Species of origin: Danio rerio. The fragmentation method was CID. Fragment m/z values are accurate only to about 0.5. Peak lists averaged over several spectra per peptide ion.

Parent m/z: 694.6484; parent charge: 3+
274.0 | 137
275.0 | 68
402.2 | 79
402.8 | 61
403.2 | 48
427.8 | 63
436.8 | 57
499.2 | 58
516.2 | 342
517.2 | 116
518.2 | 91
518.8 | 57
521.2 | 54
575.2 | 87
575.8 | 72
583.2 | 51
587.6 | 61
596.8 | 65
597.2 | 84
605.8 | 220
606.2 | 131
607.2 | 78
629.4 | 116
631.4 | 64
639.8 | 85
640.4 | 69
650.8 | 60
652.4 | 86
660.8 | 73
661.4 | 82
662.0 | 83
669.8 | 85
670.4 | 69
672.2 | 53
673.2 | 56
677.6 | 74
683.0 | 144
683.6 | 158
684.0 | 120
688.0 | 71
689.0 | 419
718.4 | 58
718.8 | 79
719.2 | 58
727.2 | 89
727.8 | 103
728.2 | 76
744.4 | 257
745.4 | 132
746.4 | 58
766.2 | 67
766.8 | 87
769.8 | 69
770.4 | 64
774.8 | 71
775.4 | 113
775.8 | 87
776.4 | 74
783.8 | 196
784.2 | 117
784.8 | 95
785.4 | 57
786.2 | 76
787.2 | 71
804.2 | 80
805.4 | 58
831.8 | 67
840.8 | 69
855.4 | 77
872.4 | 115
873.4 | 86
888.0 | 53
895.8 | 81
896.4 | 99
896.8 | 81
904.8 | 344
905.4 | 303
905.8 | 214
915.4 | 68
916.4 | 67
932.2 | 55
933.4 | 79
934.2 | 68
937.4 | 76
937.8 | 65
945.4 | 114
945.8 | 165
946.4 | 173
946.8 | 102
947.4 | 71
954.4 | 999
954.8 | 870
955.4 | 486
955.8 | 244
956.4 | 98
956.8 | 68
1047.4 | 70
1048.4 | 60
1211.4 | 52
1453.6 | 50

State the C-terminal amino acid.
Arginine, symbol R.

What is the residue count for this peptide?
18 residues.

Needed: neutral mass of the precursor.
2080.923 Da, the result of (m/z minus 1.00728) times 3.

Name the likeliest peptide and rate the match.
C[+57.0215]NTGSGNIENYQDINQVR - 0.99

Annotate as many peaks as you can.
{"274.0": "y2", "402.2": "y3", "436.8": "y7++", "499.2": "y4-NH3", "516.2": "y4", "517.2": "y4 isotope", "575.2": "y9++", "605.8": "b11++", "629.4": "y5", "639.8": "y10++", "669.8": "b12++", "673.2": "b7-H2O", "727.2": "b13++", "744.4": "y6", "745.4": "y6 isotope", "774.8": "b14-H2O++", "783.8": "b14++", "804.2": "b8", "831.8": "b15-H2O++", "840.8": "b15++", "855.4": "y7-NH3", "872.4": "y7", "904.8": "b16++ or y16++", "933.4": "b9", "945.4": "b17-H2O++", "954.4": "b17++", "1047.4": "b10", "1453.6": "b13"}